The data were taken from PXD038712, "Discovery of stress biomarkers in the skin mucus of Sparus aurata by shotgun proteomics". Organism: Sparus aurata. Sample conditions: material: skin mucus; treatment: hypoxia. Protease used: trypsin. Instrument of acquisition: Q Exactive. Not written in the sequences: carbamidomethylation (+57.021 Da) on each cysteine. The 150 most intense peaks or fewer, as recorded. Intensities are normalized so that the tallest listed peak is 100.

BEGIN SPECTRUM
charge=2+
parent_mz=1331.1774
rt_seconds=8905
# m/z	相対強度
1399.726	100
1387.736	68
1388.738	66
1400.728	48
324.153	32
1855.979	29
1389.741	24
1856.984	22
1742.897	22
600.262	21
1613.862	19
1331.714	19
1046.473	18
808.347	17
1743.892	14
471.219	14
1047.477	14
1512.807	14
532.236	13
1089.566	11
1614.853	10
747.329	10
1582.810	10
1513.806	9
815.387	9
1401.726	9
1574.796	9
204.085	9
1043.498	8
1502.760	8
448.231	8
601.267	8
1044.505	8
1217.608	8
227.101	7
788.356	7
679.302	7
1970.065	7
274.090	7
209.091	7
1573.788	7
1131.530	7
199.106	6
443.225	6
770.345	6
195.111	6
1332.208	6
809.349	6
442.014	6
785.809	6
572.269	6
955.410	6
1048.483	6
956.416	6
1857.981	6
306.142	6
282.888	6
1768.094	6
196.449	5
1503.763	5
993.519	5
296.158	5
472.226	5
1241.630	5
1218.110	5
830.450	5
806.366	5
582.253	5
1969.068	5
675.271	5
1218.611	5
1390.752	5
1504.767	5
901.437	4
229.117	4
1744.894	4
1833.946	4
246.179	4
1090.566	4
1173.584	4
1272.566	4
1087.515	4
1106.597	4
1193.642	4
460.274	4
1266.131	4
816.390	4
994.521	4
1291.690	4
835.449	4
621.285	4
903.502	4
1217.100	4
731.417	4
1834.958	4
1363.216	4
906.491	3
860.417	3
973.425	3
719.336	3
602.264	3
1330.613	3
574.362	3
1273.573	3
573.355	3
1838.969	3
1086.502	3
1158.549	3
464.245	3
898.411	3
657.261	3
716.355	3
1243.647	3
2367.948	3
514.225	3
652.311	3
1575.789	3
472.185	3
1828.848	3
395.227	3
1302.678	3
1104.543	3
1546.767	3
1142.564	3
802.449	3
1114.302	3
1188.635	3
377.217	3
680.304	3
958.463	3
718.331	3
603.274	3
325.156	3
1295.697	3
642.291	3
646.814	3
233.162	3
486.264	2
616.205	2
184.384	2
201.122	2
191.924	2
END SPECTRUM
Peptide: GQSSMTTILETLPNVGETAGLIAMAR, 0.99
Mods: none | Error: -4.2 ppm | Bond coverage: 13 of 25 | Measured neutral mass: 2660.340 Da | Residues the ladder does not order: G1-T7, G16-E17, G20-I22, A23-R26
Labelled peaks:
448.23: y4
675.27: b7-H2O
731.42: y7
788.36: b8-H2O
802.45: y8
806.37: b8
901.44: b9-H2O
903.50: y9
1089.57: y11
1090.57: y11 iso1
1131.53: b11-H2O
1188.64: y12
1302.68: y13
1399.73: y14
1400.73: y14 iso1
1401.73: y14 iso2
1512.81: y15
1513.81: y15 iso1
1613.86: y16
1614.85: y16 iso1
1742.90: y17
1743.89: y17 iso1
1744.89: y17 iso2
1838.97: y18-NH3
1855.98: y18
1856.98: y18 iso1
1857.98: y18 iso2
1969.07: y19
1970.07: y19 iso1